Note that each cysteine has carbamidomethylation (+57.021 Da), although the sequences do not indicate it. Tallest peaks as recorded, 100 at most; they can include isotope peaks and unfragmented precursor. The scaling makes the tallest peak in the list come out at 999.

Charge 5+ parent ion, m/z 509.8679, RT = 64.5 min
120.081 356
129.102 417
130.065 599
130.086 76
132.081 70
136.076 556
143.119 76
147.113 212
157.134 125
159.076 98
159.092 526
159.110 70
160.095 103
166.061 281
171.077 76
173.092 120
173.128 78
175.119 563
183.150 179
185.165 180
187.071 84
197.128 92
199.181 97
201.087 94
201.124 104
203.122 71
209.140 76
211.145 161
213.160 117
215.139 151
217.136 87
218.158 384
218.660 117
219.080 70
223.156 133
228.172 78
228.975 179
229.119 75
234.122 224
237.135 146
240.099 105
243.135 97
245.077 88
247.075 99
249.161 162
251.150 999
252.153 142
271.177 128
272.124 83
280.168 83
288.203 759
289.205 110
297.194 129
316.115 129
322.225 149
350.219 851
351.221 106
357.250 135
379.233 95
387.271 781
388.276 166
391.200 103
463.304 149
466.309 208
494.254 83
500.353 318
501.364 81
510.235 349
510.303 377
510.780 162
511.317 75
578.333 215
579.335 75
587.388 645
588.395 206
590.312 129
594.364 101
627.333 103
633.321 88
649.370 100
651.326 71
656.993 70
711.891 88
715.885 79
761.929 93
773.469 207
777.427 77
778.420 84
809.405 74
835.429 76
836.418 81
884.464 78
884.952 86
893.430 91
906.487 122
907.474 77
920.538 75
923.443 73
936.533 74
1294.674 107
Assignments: none made
Proposed sequence: no reliable match
Measured neutral mass: 2544.303 Da

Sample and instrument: Sample details: organism: Metallosphaera javensis; material: whole cells; treatment: none (host monoculture). Proteins were digested with trypsin. Fragmentation was carried out by HCD, with Orbitrap Exploris 480 as the instrument.